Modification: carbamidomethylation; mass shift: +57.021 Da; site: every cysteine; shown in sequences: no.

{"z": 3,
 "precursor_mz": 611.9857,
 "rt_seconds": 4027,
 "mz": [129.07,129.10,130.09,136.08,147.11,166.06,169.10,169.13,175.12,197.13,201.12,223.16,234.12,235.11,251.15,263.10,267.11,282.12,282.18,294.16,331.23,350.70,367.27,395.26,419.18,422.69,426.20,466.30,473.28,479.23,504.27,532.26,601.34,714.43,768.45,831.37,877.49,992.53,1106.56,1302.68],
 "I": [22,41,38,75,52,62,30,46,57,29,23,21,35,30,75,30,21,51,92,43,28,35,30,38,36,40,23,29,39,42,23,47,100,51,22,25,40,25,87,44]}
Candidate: IHSGHPVNDYIQQAVR
Estimated confidence: firm, 99%
Alternatives: none close
Modifications: none | Molecular formula: C80H124N26O24 | Calculated monoisotopic mass: 1832.9282 Da | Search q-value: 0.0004 | Source protein: Small ribosomal subunit protein uS3 (rps-3, P48152) | Position in protein: 160-175 | Protein's organism: Caenorhabditis elegans | Neutral mass: 1832.935 Da | Residues the ladder does not order: I1-H2, S3-H5, P6-V7, Q13-V15
Identified fragments:
  136.08 Y immonium
  169.13 int. PV-CO
  175.12 y1
  197.13 int. PV
  223.16 a2
  251.15 b2
  282.12 int. HSG
  419.18 int. HSGH
  426.20 int. PVND
  473.28 y4
  479.23 b9++
  504.27 a5
  532.26 b5
  601.34 y5
  714.43 y6
  877.49 y7
  992.53 y8
  1106.56 y9
  1302.68 y11

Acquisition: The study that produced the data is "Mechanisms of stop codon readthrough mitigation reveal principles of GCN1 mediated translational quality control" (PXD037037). Organisms in this study: Caenorhabditis elegans and Homo sapiens. Cleavage enzyme: trypsin. Measured on Q Exactive HF (HCD).